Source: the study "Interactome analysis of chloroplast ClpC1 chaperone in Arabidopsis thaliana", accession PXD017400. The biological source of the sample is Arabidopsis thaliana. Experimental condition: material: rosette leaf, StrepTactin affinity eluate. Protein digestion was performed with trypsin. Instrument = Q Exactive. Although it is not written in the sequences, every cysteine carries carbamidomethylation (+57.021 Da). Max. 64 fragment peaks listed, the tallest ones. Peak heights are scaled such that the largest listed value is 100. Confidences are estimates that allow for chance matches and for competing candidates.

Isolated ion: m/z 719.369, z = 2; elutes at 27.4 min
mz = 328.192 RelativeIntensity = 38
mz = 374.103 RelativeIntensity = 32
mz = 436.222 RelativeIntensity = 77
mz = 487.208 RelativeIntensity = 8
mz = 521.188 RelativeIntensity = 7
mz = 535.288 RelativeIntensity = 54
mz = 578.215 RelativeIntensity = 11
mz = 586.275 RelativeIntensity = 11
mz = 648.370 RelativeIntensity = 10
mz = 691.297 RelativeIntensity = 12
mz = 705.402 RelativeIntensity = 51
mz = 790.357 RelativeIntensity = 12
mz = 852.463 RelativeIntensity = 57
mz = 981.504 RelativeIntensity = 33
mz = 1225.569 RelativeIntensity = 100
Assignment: VLDEEFGIVKGTM 99%
Mods: none | Formula: C64H104N14O21S | Monoisotopic mass: 1436.7221 Da | Matched intensity: 88% | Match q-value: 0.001 | Termini: one end was not made by the enzyme
Matched peaks:
* 1225.569 = y11
* 436.222 = y4
* 852.463 = y8
* 535.288 = y5
* 705.402 = y7
* 328.192 = b3
* 981.504 = y9
* 790.357 = b7
* 586.275 = b5
* 648.370 = y6
* 521.188 = DEEF internal